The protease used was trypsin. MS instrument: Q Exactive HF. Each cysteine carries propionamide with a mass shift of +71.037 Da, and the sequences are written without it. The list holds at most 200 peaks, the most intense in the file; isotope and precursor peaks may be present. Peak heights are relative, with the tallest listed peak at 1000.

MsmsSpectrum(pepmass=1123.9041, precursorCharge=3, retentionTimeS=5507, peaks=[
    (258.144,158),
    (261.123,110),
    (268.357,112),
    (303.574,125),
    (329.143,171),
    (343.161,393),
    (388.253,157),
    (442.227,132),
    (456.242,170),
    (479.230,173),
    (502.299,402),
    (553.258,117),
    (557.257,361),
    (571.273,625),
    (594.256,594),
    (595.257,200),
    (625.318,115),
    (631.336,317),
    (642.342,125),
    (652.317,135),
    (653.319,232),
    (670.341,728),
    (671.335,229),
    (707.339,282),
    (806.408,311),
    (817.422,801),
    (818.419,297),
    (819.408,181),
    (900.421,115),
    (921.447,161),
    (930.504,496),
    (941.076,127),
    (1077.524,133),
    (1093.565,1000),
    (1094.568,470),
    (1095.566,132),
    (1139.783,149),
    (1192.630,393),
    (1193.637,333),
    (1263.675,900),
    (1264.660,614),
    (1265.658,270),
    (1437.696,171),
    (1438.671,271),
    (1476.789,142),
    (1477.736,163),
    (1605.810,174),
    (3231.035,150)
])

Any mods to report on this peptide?
Nope.

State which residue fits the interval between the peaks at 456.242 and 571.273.
Delta = 115.031; match: aspartate (D) (residue mass 115.027).

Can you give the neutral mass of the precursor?
The m/z less the proton mass (1.00728), all multiplied by 3, is 3368.690 Da.

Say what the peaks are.
388.253: y3
502.299: y4
631.336: y5
817.422: y6
930.504: y7
1093.565: y8
1192.630: y9
1263.675: y10
1476.789: y12
1605.810: y13
343.161: b3
456.242: b4
571.273: b5
670.341: b6
1077.524: b9
258.144: y2-NH3
553.258: b5-H2O
652.317: b6-H2O
653.319: b6-NH3
642.342: a6
261.123: PY internal
479.230: PYFA internal
594.256: PYFAD internal
707.339: PYFADI internal
595.257: PYFAD internal isotope
818.419: y6 isotope
1094.568: y8 isotope
1095.566: y8 2nd isotope
1193.637: y9 isotope

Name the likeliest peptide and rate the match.
- NLDLDVPYFADIVSTTENVAVYIWENLQK | 0.99

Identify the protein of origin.
6-pyruvoyl tetrahydrobiopterin synthase (PTS, F1MX94), residues 92 to 120.

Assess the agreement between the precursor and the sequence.
Computed m/z 1123.9012, giving +2.6 ppm error.

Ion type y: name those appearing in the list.
y3, y4, y5, y6, y7, y8, y9, y10, y12 and y13.

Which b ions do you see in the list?
b3, b4, b5, b6 and b9.